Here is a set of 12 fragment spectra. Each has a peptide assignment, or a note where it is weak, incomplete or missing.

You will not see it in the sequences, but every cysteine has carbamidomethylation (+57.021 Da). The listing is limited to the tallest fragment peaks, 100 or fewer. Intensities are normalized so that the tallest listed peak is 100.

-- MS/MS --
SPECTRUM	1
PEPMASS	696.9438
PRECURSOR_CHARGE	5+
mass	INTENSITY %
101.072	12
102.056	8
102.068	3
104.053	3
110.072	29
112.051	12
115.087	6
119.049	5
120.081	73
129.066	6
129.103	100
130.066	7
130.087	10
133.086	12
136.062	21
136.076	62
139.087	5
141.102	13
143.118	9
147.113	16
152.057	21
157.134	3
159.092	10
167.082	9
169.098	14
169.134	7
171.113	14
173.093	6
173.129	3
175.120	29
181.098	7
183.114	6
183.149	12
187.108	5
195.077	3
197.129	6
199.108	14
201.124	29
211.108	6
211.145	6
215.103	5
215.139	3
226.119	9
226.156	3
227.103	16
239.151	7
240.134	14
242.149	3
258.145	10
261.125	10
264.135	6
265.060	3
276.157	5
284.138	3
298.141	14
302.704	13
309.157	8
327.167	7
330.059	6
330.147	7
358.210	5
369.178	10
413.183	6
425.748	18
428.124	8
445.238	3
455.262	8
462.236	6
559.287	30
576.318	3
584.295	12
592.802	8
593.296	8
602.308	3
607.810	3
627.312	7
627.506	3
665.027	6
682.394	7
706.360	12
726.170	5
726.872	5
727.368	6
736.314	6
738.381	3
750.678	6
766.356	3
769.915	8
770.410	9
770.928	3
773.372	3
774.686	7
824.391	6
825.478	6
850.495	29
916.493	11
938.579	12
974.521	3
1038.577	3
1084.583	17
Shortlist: {"YPS(ph)PPKDMWYKVPEAAPTQKPAPIFPWEK at M+2": 0.75, "YPS(ph)PPKDMWYKVPEAAPTQ(deam)KPAPIFPWEK at M+1": 0.10}
Matched peaks under the best match: immonium Q at 101.07; immonium E at 102.06; immonium M at 104.05; immonium F at 120.08; y1-H2O+ at 129.10; y2-NH3++ at 130.07; y1-NH3+ at 130.09; immonium Y at 136.08; y1+ at 147.11; immonium W at 159.09; internal-AAP at 240.13; y2-H2O+ at 258.15; b2+ at 261.13; y2+ at 276.16; internal-PEA at 298.14; internal-PTQ-H2O at 309.16; internal-PTQ at 327.17; b3-H3PO4+ at 330.15; internal-TQK at 358.21; internal-PEAA at 369.18; internal-PWE at 413.18; b3+ at 428.12; internal-PTQK at 455.26; y3+ at 462.24; y4+ at 559.29; y5+ at 706.36; y13++ at 769.92; y13++ M+1 at 770.41; y7+ at 916.49; y9+ at 1084.58

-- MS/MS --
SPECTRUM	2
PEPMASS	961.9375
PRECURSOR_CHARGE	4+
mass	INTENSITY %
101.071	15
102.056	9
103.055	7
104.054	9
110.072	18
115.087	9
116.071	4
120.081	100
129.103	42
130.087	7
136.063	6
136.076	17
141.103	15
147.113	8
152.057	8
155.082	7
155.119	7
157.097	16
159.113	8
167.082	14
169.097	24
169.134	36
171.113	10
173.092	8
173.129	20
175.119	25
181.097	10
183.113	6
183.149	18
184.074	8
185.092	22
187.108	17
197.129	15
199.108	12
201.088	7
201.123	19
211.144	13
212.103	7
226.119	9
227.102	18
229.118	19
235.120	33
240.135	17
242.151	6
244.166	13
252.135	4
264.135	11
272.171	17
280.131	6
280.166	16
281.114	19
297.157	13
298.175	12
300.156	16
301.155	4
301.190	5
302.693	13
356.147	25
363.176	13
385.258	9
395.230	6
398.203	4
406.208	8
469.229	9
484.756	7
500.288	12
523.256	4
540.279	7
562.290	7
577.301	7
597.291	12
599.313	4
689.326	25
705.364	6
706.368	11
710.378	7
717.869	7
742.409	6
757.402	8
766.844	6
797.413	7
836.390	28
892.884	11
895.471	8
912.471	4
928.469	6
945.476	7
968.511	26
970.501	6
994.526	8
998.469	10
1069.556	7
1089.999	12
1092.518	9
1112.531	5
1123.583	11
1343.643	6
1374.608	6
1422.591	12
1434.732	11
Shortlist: {"S(ph)LNVVRDEVEM(ox)TPVPSPLPHQPNEMDFPGEGSSR at M+1": 0.90}
Matched peaks: immonium Q at 101.07; immonium E at 102.06; immonium M at 104.05; immonium H at 110.07; immonium F at 120.08; y1+ at 175.12; b2-H3PO4+ at 183.11; internal-TPV-H2O at 280.17; b3-H3PO4+ at 297.16; internal-TPV at 298.18; internal-PHQ at 363.18; internal-TPVP at 395.23; y4+ at 406.21; b10-H3PO4++ at 562.29; y7+ at 689.33; y8+ at 836.39; y16++ at 892.88; b8-H3PO4+ at 895.47; b9-H3PO4+ at 994.53; y20++ at 1090.00; b9+ at 1092.52; b10-H3PO4+ at 1123.58; y13+ at 1422.59

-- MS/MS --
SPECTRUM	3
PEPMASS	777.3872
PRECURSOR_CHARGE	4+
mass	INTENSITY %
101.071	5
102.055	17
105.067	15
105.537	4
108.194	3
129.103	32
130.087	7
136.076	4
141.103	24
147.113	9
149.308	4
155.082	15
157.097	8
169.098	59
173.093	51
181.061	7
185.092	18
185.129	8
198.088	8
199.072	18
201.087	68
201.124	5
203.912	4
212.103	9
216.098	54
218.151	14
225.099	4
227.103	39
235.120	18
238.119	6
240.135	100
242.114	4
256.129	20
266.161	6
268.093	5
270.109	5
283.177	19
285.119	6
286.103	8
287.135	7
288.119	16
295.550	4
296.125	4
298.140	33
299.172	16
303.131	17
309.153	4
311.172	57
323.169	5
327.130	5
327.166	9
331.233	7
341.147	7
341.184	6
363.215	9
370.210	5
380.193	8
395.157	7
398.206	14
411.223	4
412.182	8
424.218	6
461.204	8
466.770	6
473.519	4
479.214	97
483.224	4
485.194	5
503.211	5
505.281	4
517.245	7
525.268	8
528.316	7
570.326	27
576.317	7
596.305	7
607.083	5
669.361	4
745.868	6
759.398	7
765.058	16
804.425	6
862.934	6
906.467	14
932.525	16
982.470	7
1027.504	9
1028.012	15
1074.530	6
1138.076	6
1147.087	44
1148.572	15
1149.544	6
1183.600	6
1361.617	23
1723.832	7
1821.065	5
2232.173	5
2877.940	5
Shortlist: {"AESQSPAAAPAATTKPHKPDQDAFNENLAK at M+1": 0.90}
Matched peaks: immonium Q at 101.07; immonium E at 102.06; y1-H2O+ at 129.10; y1-NH3+ at 130.09; y1+ at 147.11; a2+ at 173.09; b2+ at 201.09; y2-NH3+ at 201.12; y2+ at 218.15; internal-SPA-H2O at 238.12; internal-PAA at 240.14; internal-SPA at 256.13; b3-H2O+ at 270.11; internal-SQS-H2O at 285.12; b3+ at 288.12; internal-NLA at 299.17; internal-SQS at 303.13; internal-PAAA at 311.17; internal-SPAA at 327.17; y3+ at 331.23; internal-PDQ at 341.15; internal-KPD at 341.18; internal-KPH at 363.22; b5-H2O+ at 485.19; b5+ at 503.21; internal-PAATTK at 570.33; y21+++ at 765.06; y8+ at 906.47; y18++ at 1027.50; y18++ M+1 at 1028.01; y21-H2O++ at 1138.08; y21++ at 1147.09; y10+ at 1149.54; y12+ at 1361.62; y15+ at 1723.83

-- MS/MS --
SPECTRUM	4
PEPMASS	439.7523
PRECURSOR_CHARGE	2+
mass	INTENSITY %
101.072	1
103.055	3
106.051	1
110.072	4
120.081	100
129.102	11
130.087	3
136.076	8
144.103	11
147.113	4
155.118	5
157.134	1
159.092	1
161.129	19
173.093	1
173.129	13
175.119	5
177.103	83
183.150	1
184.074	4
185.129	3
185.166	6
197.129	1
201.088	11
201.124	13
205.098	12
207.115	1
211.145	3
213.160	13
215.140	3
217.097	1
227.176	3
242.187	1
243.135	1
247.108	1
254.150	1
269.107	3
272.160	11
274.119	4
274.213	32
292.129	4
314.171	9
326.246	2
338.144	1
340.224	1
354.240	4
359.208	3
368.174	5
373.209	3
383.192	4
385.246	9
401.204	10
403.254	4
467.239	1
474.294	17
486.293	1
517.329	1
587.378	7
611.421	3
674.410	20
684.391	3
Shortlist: {"GFSLAE(me)LK": 0.65, "GFSLAELK(me)": 0.05}
Matched peaks under the best match: immonium F at 120.08; y1-H2O+ at 129.10; y1-NH3+ at 130.09; y1+ at 147.11; internal-LA-CO at 157.13; internal-SL-CO at 173.13; a2+ at 177.10; internal-LA at 185.13; internal-SL at 201.12; b2+ at 205.10; y2-H2O+ at 242.19; internal-SLA-H2O at 254.15; internal-SLA at 272.16; b3-H2O+ at 274.12; b3+ at 292.13; y3-H2O+ at 385.25; y3+ at 403.25; y4+ at 474.29; y5+ at 587.38; y6+ at 674.41

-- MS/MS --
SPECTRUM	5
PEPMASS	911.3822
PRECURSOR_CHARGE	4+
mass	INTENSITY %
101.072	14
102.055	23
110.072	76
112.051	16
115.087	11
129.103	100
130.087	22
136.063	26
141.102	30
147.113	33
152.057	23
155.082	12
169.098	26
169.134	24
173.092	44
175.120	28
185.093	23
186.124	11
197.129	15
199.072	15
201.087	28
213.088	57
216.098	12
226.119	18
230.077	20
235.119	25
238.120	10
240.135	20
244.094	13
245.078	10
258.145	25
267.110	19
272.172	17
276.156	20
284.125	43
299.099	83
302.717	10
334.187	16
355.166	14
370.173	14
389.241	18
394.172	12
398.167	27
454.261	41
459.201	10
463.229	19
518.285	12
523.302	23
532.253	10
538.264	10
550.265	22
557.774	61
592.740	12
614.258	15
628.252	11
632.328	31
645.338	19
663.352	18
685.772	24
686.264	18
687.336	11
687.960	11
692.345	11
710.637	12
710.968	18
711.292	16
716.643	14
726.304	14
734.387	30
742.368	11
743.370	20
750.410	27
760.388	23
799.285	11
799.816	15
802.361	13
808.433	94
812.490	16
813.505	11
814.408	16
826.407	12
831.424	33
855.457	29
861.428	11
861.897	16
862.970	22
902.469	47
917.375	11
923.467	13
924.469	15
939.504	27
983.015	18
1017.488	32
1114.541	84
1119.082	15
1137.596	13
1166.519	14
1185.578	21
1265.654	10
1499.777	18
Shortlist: {"AEKKDDDDS(ph)ES(ph)ADEVPVHESLAPDAAQNEIEK at M+1": 0.99}
Matched peaks: immonium Q at 101.07; immonium E at 102.06; immonium H at 110.07; y1-H2O+ at 129.10; y1-NH3+ at 130.09; y1+ at 147.11; a2+ at 173.09; b2+ at 201.09; y2-H2O+ at 258.15; y2+ at 276.16; internal-APD at 284.13; internal-PVH at 334.19; y3+ at 389.24; b8++ at 459.20; internal-PVHE at 463.23; y4+ at 518.29; internal-PVHES at 550.27; y10++ at 557.77; y5+ at 632.33; internal-PVHESL at 663.35; b6+ at 687.34; y6-H2O+ at 742.37; y6-H2O+ M+1 at 743.37; y6+ at 760.39; b14-H3PO4++ at 799.29; b7+ at 802.36; y15++ at 826.41; y7+ at 831.42; y8+ at 902.47; y17++ at 924.47; y9+ at 1017.49; y10+ at 1114.54; y11+ at 1185.58

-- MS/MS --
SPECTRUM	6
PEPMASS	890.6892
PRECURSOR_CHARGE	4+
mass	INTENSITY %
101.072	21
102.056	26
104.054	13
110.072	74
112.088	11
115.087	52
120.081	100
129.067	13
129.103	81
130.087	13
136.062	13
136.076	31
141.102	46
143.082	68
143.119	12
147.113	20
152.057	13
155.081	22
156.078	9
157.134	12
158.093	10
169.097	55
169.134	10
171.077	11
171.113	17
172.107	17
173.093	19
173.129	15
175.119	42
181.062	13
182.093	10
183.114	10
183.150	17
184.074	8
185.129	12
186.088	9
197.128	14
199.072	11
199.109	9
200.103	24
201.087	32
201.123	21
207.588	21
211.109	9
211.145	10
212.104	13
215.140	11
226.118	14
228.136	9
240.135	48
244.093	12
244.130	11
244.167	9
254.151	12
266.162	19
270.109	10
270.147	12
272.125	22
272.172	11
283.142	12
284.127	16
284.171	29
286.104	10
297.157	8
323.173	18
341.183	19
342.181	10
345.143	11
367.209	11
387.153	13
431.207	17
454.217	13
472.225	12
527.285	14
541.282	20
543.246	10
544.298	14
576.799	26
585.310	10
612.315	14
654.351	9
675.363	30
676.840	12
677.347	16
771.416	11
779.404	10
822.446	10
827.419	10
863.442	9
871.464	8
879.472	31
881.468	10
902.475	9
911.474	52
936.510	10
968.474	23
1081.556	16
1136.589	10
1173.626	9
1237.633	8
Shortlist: {"AAEDGVDKLS(ph)IAAESSIPAATMLTHLDNIIM(ox)HK at M+1": 0.98}
Matched peaks: immonium E at 102.06; immonium M at 104.05; immonium H at 110.07; a2+ at 115.09; y1-H2O+ at 129.10; y1-NH3+ at 130.09; b2+ at 143.08; y1+ at 147.11; internal-PAA at 240.14; a3+ at 244.13; y2-H2O+ at 266.16; b3+ at 272.13; y2+ at 284.17; internal-PAAT at 341.18; y3-CH4SO+ at 367.21; b4+ at 387.15; y3+ at 431.21; internal-PAATM at 472.23; b11-H3PO4++ at 541.28; b6+ at 543.25; y4+ at 544.30; b12-H3PO4++ at 576.80; internal-PAATML at 585.31; b13-H3PO4++ at 612.32; b14-H3PO4++ at 676.84; b14-H3PO4++ M+1 at 677.35; y6+ at 771.42; y7-CH4SO+ at 822.45; y14++ at 827.42; y16-CH4SO++ at 879.47; y16-H2O++ at 902.48; y16++ at 911.47; b10-H3PO4+ at 968.47; b11-H3PO4+ at 1081.56; y9+ at 1136.59; y10+ at 1237.63

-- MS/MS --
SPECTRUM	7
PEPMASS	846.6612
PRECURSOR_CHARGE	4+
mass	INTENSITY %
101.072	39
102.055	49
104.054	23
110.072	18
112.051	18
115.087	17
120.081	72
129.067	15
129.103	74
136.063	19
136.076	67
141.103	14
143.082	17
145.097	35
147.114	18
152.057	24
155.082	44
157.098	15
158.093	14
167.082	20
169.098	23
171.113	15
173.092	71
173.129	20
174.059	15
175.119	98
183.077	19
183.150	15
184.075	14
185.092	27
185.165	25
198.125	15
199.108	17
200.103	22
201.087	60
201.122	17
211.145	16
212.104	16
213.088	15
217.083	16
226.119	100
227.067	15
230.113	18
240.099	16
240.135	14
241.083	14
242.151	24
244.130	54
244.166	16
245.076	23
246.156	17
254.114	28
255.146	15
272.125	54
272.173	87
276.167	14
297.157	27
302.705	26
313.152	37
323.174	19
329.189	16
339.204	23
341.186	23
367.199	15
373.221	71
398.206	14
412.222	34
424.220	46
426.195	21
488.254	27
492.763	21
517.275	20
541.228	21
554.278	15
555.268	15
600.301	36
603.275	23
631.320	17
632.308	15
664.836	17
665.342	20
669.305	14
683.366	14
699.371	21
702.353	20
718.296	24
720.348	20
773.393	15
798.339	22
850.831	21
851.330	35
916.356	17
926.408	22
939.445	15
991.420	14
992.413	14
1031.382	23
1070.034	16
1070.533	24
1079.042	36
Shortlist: {"TAASVPSSSLQVPSTQSSIQPQFDSLGSS(ph)PRR at M+1": 0.25, "TAASVPSSSLQVPSTQSSIQPQFDS(ph)LGSSPRR at M+1": 0.10, "TAASVPSSSLQVPSTQSSIQPQFDSLGS(ph)SPRR at M+1": 0.10}
Matched peaks under the best match: immonium Q at 101.07; immonium F at 120.08; a2+ at 145.10; b2-H2O+ at 155.08; y1-NH3+ at 158.09; b2+ at 173.09; y1+ at 175.12; internal-AAS-H2O at 212.10; b3-H2O+ at 226.12; internal-AAS at 230.11; b3+ at 244.13; internal-PSS-H2O at 254.11; internal-PSS at 272.13; b4-H2O+ at 313.15; internal-IQP at 339.20; b5-H2O+ at 412.22; internal-PSSSLQ at 600.30; y12-H3PO4++ at 664.84; y12-H3PO4++ M+1 at 665.34; y8+ at 939.45; y20-H3PO4++ at 1079.04

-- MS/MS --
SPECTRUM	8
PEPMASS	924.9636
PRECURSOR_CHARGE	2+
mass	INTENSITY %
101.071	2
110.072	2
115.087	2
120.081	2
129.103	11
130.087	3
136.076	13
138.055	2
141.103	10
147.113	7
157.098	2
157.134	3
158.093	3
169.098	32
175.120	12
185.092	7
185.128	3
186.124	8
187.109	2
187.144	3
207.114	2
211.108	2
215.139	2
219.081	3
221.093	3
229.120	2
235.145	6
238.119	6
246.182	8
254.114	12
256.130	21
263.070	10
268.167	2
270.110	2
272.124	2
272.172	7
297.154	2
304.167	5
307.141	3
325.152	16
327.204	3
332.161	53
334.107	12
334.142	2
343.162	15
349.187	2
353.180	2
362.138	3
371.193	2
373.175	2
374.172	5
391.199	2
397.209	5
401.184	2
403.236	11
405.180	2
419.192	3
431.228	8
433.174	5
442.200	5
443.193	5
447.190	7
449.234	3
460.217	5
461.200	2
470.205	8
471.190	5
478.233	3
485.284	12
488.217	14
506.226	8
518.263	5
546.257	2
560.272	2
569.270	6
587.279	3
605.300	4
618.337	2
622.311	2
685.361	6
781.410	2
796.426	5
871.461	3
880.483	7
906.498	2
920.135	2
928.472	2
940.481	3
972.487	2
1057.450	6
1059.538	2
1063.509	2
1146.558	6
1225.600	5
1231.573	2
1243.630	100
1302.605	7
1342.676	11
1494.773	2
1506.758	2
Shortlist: {"SSPAYVPSSTSVAEGGVPR at M+1": 0.98}
Matched peaks: immonium Y at 136.08; y1-NH3+ at 158.09; y1+ at 175.12; internal-SPA-H2O at 238.12; b3-H2O+ at 254.11; internal-SPA at 256.13; b3+ at 272.12; y2+ at 272.17; b4-H2O+ at 325.15; internal-PAY at 332.16; b4+ at 343.16; internal-VPSS at 371.19; internal-PSST at 373.18; internal-SPAY at 419.19; internal-PAYV at 431.23; a5+ at 478.23; y5+ at 485.28; b5-H2O+ at 488.22; b5+ at 506.23; b6-H2O+ at 587.28; b6+ at 605.30; y13++ at 622.31; y7+ at 685.36; y9+ at 871.46; y11+ at 1059.54; y12+ at 1146.56; y13-H2O+ at 1225.60; y13+ at 1243.63; y14+ at 1342.68

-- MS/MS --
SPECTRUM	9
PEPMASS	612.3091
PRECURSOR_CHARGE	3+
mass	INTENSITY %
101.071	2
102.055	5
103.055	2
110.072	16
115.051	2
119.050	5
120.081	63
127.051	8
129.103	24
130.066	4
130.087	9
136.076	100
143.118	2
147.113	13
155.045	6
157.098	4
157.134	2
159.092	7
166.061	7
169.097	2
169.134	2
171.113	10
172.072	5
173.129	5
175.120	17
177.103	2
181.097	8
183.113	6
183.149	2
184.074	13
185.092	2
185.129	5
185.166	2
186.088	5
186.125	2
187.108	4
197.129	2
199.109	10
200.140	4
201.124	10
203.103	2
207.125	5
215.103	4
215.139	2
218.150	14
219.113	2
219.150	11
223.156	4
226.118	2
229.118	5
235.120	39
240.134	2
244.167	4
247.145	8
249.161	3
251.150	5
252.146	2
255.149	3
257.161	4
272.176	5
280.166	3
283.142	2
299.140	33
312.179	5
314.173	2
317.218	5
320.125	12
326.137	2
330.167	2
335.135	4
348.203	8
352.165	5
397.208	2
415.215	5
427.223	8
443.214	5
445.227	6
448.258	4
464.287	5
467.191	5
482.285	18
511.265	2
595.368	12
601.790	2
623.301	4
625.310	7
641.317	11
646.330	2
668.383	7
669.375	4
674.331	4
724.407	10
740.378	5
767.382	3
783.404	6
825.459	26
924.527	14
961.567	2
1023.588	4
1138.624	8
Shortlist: {"YYPHLYNVDGFFVAK at M+2": 0.90}
Matched peaks: immonium H at 110.07; immonium F at 120.08; y1-H2O+ at 129.10; y1-NH3+ at 130.09; immonium Y at 136.08; y1+ at 147.11; y2-H2O+ at 200.14; y2-NH3+ at 201.12; y2+ at 218.15; a2+ at 299.14; y3+ at 317.22; internal-DGF at 320.13; internal-PHL at 348.20; internal-GFF at 352.17; y4+ at 464.29; internal-DGFF at 467.19; internal-YPHL at 511.27; internal-PHLYN at 625.31; y6+ at 668.38; b5+ at 674.33; y7+ at 783.40

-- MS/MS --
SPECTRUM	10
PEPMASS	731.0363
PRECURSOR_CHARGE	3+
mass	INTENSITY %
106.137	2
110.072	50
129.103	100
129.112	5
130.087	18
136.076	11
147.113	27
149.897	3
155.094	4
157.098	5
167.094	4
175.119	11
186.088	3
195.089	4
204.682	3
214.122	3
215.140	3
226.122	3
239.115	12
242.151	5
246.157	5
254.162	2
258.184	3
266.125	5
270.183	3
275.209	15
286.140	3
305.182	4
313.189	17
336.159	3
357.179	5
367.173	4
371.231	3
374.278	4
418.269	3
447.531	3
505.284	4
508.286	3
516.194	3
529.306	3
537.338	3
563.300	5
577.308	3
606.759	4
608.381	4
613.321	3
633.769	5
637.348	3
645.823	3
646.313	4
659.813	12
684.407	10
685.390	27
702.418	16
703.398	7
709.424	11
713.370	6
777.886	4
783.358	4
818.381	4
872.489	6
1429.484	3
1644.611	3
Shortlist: {"GVITHQGASADSGHYTAYVKK at M+1": 0.99}
Matched peaks: immonium H at 110.07; a2+ at 129.10; y1-NH3+ at 130.09; immonium Y at 136.08; y1+ at 147.11; b2+ at 157.10; internal-GH-CO at 167.09; internal-QG at 186.09; internal-GH at 195.09; internal-IT at 215.14; internal-TH at 239.12; y2-NH3+ at 258.18; internal-HQ at 266.13; b3+ at 270.18; y2+ at 275.21; internal-YTA at 336.16; internal-THQ at 367.17; b4+ at 371.23; y3+ at 374.28; y8++ at 505.28; b5+ at 508.29; y4+ at 537.34; y10++ at 577.31; y5+ at 608.38; b14++ at 659.81; y6+ at 709.42; y15++ at 777.89; b16-NH3++ at 783.36; b17-H2O++ at 818.38; y7+ at 872.49

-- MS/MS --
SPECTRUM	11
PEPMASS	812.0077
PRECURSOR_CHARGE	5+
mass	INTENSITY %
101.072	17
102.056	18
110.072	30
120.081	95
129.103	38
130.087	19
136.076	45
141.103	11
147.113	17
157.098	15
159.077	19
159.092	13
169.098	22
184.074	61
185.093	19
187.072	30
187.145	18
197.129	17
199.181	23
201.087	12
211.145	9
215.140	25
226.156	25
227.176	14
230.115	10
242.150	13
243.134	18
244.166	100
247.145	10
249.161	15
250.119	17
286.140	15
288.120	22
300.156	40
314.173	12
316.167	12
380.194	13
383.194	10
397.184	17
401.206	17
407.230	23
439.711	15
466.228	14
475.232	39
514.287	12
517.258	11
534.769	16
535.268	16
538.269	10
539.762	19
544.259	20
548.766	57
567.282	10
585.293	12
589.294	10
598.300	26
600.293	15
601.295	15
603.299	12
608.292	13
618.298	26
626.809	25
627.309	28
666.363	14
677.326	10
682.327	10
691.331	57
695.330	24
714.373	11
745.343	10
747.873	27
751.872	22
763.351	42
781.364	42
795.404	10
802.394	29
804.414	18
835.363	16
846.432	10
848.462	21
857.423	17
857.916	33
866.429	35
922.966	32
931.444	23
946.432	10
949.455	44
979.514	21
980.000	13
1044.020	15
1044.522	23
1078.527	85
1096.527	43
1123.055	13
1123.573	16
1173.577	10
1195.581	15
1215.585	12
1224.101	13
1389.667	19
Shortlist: {"ELHHTYPAFVGELITTSAELLQTLSSHPDAEKMYPK at M+2": 0.99}
Matched peaks: immonium Q at 101.07; a1+ at 102.06; immonium H at 110.07; immonium F at 120.08; y1-H2O+ at 129.10; y1-NH3+ at 130.09; immonium Y at 136.08; internal-PA-CO at 141.10; y1+ at 147.11; internal-VG at 157.10; internal-SA at 159.08; internal-PA at 169.10; internal-GE at 187.07; internal-LI-CO at 199.18; internal-AE at 201.09; a2+ at 215.14; y2-H2O+ at 226.16; internal-LI at 227.18; internal-QT at 230.12; internal-LQ at 242.15; b2+ at 243.13; y2+ at 244.17; internal-FV at 247.15; internal-VGE at 286.14; internal-SAE at 288.12; internal-GEL at 300.16; internal-AEL at 314.17; internal-PAF at 316.17; b3+ at 380.19; internal-SAEL at 401.21; y3+ at 407.23; b7++ at 439.71; b8-H2O++ at 466.23; b8++ at 475.23; b4+ at 517.26; y14+++ at 535.27; y4+ at 538.27; y9++ at 539.76; b9++ at 548.77; b10-H2O++ at 589.29; b10++ at 598.30; b5-H2O+ at 600.29; internal-PAFVGE at 601.30; y10++ at 608.29; b5+ at 618.30; b11++ at 626.81; b11++ M+1 at 627.31; y5+ at 666.36; b12-H2O++ at 682.33; b12++ at 691.33; y12++ at 695.33; b13++ at 747.87; y13++ at 751.87; b6-H2O+ at 763.35; b6+ at 781.36; y6+ at 795.40; y14++ at 802.39; b14++ at 804.41; y15-H2O++ at 857.42; y15-NH3++ at 857.92; y16++ at 922.97; b8-H2O+ at 931.44; b8+ at 949.46; y17++ at 979.51; y18++ at 1044.02; y18++ M+1 at 1044.52; y9+ at 1078.53; b9+ at 1096.53; y20++ at 1123.06; y21++ at 1173.58; b10+ at 1195.58; y10+ at 1215.59; y22++ at 1224.10; y12+ at 1389.67

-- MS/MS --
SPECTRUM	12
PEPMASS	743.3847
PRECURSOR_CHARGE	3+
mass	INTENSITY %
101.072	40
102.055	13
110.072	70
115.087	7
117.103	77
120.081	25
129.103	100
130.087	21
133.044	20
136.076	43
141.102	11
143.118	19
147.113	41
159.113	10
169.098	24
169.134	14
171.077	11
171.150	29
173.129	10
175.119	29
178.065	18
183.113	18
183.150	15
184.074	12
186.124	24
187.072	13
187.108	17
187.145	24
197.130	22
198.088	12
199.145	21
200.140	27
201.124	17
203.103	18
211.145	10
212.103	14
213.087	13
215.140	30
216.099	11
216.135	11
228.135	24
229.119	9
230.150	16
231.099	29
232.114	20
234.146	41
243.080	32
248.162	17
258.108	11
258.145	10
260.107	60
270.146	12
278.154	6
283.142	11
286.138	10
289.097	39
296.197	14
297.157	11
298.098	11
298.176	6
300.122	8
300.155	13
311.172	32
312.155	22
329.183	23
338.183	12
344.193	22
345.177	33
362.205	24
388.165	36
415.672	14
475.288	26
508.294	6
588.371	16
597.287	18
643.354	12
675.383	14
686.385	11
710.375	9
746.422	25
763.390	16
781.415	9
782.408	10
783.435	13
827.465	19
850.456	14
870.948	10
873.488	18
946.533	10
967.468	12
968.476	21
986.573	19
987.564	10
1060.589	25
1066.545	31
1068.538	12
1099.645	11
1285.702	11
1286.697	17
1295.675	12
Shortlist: {"VCQVTLTETKSEFDIIQSK at M+2": 0.99}
Matched peaks: immonium Q at 101.07; immonium E at 102.06; immonium F at 120.08; y1-H2O+ at 129.10; y1-NH3+ at 130.09; immonium C(cam) at 133.04; y1+ at 147.11; y2-H2O+ at 216.14; a2+ at 232.11; y2+ at 234.15; b2+ at 260.11; internal-QVT-H2O at 311.17; internal-QVT at 329.18; y3-H2O+ at 344.19; y3-NH3+ at 345.18; y3+ at 362.21; b3+ at 388.17; y4+ at 475.29; y5+ at 588.37; y13++ at 763.39; y7+ at 850.46; y9+ at 1066.55; y11+ at 1295.68

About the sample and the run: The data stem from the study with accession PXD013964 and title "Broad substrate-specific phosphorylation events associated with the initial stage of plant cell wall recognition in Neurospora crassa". Organism of origin: Neurospora crassa. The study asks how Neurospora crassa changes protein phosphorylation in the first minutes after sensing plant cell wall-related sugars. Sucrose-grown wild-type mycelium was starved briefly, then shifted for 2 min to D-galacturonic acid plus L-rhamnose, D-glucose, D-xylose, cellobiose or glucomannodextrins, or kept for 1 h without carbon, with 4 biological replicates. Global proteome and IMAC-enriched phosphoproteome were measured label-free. Mycelia lysed, reduced, alkylated, trypsin digested, C18 desalted; 200 µg peptides enriched for phosphopeptides by Fe3+-NTA IMAC; label-free LC-MS/MS on Q Exactive (HF) for global and phospho-proteome. Enzymatic digestion was performed using trypsin.